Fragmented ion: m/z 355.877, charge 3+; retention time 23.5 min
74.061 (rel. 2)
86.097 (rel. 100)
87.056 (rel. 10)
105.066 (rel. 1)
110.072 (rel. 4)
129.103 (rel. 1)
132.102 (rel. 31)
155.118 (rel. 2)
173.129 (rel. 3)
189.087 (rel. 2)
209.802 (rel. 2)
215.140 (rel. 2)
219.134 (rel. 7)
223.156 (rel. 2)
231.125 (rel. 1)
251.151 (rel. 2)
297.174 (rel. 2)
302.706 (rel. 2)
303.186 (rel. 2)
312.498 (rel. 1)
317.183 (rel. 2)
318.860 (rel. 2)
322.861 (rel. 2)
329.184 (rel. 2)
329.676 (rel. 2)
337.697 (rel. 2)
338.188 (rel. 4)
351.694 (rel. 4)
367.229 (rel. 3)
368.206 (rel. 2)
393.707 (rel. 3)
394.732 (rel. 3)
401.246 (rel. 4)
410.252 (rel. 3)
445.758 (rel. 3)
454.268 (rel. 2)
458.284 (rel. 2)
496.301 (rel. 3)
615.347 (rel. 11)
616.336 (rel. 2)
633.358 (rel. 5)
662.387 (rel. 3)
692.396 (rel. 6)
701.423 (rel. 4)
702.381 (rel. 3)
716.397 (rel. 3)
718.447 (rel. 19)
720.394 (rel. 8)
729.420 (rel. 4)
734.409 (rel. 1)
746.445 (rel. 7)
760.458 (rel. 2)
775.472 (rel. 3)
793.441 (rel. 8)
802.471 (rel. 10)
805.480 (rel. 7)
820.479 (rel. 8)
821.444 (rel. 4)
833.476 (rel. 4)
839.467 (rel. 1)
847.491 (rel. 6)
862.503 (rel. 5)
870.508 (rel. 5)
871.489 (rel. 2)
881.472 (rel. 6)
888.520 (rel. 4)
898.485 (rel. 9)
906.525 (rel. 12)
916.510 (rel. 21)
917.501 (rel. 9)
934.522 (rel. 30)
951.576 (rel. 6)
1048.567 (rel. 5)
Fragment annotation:
132.102 y1
219.134 y2
951.576 y8
368.206 b3
496.301 b4
633.358 b5
317.183 b5 2+
746.445 b6
847.491 b7
934.522 b8
615.347 b5-H2O
616.336 b5-NH3
729.420 b6-NH3
916.510 b8-H2O
917.501 b8-NH3
87.056 a1
718.447 a6
906.525 a8
189.087 int TS
215.140 int IT
223.156 int HI-CO
251.151 int HI
74.061 imm(T)
86.097 imm(L/I)
110.072 imm(H)
Peptide candidates:
1. NPRKHITSL	very high, 99%
Modified residues: none | Explained intensity: 64% | Bonds covered: 7 of 8 | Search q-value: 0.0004

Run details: Sample from Homo sapiens. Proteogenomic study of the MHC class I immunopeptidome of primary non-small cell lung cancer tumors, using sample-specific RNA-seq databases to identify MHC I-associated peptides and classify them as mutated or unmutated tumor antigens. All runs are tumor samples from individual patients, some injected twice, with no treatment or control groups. Sample conditions: material: lung tumor tissue; clinical group: non-small cell lung carcinoma; extract: MHC class I immunoprecipitation (W6/32), eluted peptides. There was no protease digestion in this experiment. Tandem mass spectra were obtained on orbitrap.